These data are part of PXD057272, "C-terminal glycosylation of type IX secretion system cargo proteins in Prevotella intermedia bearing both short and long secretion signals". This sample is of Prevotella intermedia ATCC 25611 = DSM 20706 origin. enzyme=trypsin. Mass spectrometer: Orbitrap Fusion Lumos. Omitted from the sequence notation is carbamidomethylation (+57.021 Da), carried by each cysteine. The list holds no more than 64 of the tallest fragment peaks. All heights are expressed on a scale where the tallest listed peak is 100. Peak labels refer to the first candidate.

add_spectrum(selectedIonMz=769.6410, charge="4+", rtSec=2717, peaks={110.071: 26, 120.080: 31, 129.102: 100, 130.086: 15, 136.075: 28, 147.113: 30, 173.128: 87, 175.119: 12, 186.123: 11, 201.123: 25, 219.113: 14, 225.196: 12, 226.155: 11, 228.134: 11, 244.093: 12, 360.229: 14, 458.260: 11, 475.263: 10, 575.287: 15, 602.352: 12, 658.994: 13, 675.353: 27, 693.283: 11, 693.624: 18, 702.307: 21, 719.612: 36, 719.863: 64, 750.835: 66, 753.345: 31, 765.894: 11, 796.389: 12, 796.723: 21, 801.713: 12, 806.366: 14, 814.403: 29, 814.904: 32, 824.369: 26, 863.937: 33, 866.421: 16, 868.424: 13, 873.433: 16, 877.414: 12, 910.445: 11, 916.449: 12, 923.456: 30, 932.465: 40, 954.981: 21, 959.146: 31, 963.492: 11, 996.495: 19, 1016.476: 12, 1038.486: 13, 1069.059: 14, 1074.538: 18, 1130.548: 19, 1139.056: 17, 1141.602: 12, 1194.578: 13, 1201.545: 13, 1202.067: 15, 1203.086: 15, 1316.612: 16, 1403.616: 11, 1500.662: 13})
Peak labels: 147.113 [y_1 +K] | 360.229 [y_3 +NV] | 602.352 [y_5 +EI] | 814.403 [y_13^2+] | 932.465 [y_15^2+ +HV] | 996.495 [y_16^2+ +Q] | 1074.538 [y_18^2+ +GV] | 1139.056 [y_19^2+ +E] | 1203.086 [y_20^2+ +Q] | 873.433 [y_22^3+ +NV] | 916.449 [y_23^3+ +E] | 959.146 [y_24^3+ +K] | 719.612 [y_24^4+] | 201.123 [b_2 +TV] | 458.260 [b_4 +KE] | 868.424 [b_22^3+] | 129.102 [y_1-H2O] | 130.086 [y_1-NH3] | 923.456 [y_15-H2O^2+] | 1130.548 [y_19-NH3^2+] | 1194.578 [y_20-NH3^2+] | 173.128 [a_2] | 228.134 [internal VQ] | 244.093 [internal EN] | 110.071 [H immonium] | 136.075 [Y immonium] | 719.863 [y_24^4+ M+1] | 814.904 [y_13^2+ M+1]
Best hit: TVKENVQEGVQHVYDALREYDEINVK
Probability: 99%
Could also be: none
Chemical formula: C134H211N37O46 | Error: +1.3 ppm | Matched intensity: 56% | Backbone bonds with an ion: 13 of 25 | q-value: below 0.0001 | Protein: Energy-dependent translational throttle protein EttA (ettA, A0A246EX97) | Taxon: Prevotella intermedia | Observed mass: 3074.535 Da | Order not shown by the fragments: T1-V2, N5-V6, G9-V10, H12-V13, Y14-D21, N24-V25
Another precursor seems to contribute: LHGCIDGIDSM(+15.99)VLFPSDYDGLYDDKGR/4 at m/z 769.35, with 175.119 [y_1] | 475.263 [y_4] | 866.421 [b_8] | 1038.486 [y_9] | 1201.545 [y_10] | 1403.616 [y_12] | 1500.662 [y_13]